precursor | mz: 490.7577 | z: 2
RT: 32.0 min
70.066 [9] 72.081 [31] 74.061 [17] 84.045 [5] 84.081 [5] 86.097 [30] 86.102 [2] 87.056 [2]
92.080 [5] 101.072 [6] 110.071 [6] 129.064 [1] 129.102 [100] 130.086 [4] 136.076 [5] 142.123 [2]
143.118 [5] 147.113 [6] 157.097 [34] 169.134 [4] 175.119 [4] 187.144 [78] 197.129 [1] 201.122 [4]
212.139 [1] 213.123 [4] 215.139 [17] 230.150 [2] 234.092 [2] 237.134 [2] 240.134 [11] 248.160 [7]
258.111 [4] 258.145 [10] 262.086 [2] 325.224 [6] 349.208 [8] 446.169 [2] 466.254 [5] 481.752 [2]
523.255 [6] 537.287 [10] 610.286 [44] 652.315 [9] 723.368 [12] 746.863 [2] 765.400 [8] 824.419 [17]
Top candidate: GVTISC(+71.04)TTK [0.90]
Monoisotopic mass: 979.5008 Da | Mass error: +0.0 ppm | Cleavages seen: 7 of 8
Assignments:
imm V	72.081
imm T	74.061
imm K-NH3	84.081
imm L/I	86.097
a2	129.102
y1-NH3	130.086
y1	147.113
b2	157.097
internal TI-CO	187.144
internal TI-H2O	197.129
internal VT	201.122
internal TI	215.139
a3	230.150
internal SC(+71.04)-CO	234.092
b3-H2O	240.134
y2	248.160
b3	258.145
internal SC(+71.04)	262.086
y3	349.208
p-H2O++	481.752
y4	523.255
y5	610.286
y6	723.368
y7	824.419

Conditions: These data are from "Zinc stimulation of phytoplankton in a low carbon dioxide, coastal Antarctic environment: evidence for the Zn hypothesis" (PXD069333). Sample details: organism: marine phytoplankton community (marine metagenome); material: seawater particulate biomass on GFF filter; setting: coastal Antarctic surface ocean, shipboard incubation; treatment: zinc. Enzyme: trypsin. The mass spectrometer used for acquisition was Orbitrap Fusion.